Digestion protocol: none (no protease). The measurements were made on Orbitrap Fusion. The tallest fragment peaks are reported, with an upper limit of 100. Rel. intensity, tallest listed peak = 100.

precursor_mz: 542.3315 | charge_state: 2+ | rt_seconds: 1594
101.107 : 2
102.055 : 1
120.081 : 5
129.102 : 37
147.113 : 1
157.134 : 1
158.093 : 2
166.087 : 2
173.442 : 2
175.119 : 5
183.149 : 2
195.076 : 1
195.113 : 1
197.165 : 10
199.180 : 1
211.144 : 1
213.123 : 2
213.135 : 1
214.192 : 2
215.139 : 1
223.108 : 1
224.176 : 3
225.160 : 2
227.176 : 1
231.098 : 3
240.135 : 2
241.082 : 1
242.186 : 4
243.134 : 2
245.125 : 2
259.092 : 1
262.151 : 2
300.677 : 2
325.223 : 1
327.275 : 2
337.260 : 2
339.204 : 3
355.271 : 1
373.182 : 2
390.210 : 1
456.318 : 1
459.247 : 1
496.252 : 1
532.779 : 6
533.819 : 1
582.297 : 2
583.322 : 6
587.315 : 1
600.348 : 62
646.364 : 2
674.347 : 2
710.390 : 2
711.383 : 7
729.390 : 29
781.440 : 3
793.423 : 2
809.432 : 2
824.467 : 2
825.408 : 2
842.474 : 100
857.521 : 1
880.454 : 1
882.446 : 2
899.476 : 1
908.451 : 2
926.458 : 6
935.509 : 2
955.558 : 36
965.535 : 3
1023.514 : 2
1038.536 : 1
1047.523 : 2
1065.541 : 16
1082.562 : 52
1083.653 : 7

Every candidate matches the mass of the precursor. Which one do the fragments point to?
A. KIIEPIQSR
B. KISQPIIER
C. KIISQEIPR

The answer is A. Compare the matched b and y ions: 10 for A, 4 for B and 6 for C.

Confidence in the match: 99%
Explained peaks: y7 at 842.47; y5 at 600.35; y8 at 955.56; y6 at 729.39; y6-H2O at 711.38; precursor at 1083.65; y5-NH3 at 583.32; y1 at 175.12; b2 at 242.19; internal PIQ at 339.20; b2-H2O at 224.18; a2 at 214.19; b3-H2O at 337.26; y7-H2O at 824.47; b2-NH3 at 225.16; a1 at 101.11; y1-NH3 at 158.09; y3-NH3 at 373.18; y2-NH3 at 245.13; y5(2+) at 300.68; internal PI-CO at 183.15; a3 at 327.28; y2 at 262.15; internal IE at 243.13; y3 at 390.21; internal II at 227.18; E immonium at 102.06; b3 at 355.27; internal II-CO at 199.18; internal IE-CO at 215.14; internal PI at 211.14; precursor-NH3(2+) at 533.82